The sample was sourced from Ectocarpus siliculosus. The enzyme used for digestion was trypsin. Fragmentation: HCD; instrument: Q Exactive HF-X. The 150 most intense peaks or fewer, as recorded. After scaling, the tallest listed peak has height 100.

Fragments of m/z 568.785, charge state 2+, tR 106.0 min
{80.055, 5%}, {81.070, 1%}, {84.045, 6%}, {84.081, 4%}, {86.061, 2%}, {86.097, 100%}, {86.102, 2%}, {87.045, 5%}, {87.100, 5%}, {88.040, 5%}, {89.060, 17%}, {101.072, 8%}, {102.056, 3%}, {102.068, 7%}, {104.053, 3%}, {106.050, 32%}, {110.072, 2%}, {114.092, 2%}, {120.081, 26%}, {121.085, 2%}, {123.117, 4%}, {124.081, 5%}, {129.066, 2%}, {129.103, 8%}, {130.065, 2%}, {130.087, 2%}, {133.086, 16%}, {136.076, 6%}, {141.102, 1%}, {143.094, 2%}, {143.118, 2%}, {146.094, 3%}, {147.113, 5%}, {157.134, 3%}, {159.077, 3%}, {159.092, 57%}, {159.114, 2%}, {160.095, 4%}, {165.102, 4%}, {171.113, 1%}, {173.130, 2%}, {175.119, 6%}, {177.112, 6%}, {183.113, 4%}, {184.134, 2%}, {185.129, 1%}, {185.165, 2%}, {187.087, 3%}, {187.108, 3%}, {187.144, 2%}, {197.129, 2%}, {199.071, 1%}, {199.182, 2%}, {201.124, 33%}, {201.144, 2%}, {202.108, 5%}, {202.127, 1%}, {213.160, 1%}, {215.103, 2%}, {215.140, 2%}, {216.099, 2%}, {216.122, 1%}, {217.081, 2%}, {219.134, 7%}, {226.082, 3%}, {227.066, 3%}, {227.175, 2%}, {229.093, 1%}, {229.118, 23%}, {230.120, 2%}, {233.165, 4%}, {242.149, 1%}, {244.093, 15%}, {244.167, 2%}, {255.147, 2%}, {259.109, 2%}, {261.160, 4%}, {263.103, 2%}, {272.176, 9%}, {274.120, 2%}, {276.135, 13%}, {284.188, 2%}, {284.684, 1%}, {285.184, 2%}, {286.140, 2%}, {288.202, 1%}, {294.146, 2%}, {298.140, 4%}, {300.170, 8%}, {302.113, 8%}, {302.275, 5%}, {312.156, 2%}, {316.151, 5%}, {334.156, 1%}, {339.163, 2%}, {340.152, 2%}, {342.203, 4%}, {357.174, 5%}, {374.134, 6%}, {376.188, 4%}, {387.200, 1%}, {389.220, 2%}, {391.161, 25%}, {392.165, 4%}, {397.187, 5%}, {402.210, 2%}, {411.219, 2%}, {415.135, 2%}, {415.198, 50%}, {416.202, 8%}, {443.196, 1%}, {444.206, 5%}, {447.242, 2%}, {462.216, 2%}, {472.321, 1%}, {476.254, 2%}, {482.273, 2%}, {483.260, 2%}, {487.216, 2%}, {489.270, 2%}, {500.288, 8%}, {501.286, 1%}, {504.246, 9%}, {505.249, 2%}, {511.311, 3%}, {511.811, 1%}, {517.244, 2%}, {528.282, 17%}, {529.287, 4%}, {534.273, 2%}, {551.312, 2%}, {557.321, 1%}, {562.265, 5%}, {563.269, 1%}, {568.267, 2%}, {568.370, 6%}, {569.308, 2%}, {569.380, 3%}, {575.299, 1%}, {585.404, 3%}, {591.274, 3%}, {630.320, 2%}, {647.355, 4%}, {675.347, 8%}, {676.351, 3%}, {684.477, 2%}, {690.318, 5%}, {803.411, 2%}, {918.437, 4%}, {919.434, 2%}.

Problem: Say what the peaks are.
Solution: 106.050 = y1 +S | 219.134 = y2 +L | 462.216 = y4 +QD | 229.118 = b2 +LD | 415.198 = b3 +W | 528.282 = b4 +L | 675.347 = b5 +F | 803.411 = b6 +Q | 918.437 = b7 +D | 88.040 = y1-18 | 316.151 = y3-18 | 444.206 = y4-18 | 591.274 = y5-18 | 397.187 = b3-18 | 201.124 = a2 | 387.200 = a3 | 500.288 = a4 | 647.355 = a5 | 216.099 = int. QD-28 | 233.165 = int. LF-28 | 244.093 = int. QD | 261.160 = int. LF | 272.176 = int. WL-28 | 274.120 = int. DW-28 | 276.135 = int. FQ | 300.170 = int. WL | 302.113 = int. DW | 357.174 = int. QDL | 389.220 = int. LFQ | 391.161 = int. FQD | 447.242 = int. WLF | 504.246 = int. LFQD | 562.265 = int. DWLF | 575.299 = int. WLFQ | 84.045 = imm Q-17 | 86.097 = imm L/I | 101.072 = imm Q | 120.081 = imm F | 159.092 = imm W | 87.100 = imm L/I iso1 | 121.085 = imm F iso1 | 160.095 = imm W iso1 | 202.127 = a2 iso1 | 230.120 = b2 iso1 | 392.165 = int. FQD iso1 | 416.202 = b3 iso1 | 505.249 = int. LFQD iso1 | 529.287 = b4 iso1 | 563.269 = int. DWLF iso1 | 676.351 = b5 iso1 | 919.434 = b7 iso1

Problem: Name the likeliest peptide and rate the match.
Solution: LDWLFQDLS
Match confidence: almost certain, 99%
Other candidates: none found

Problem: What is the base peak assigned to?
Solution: That peak, m/z 86.097, is imm L/I: the immonium ion of leucine or isoleucine.

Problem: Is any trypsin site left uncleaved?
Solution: It has none.

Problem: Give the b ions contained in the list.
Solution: b2, b3, b4, b5, b6 and b7.

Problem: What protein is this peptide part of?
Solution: U6 snRNA-associated Sm-like protein LSm1 (LSm1, D8LL00), residues 130 to 138.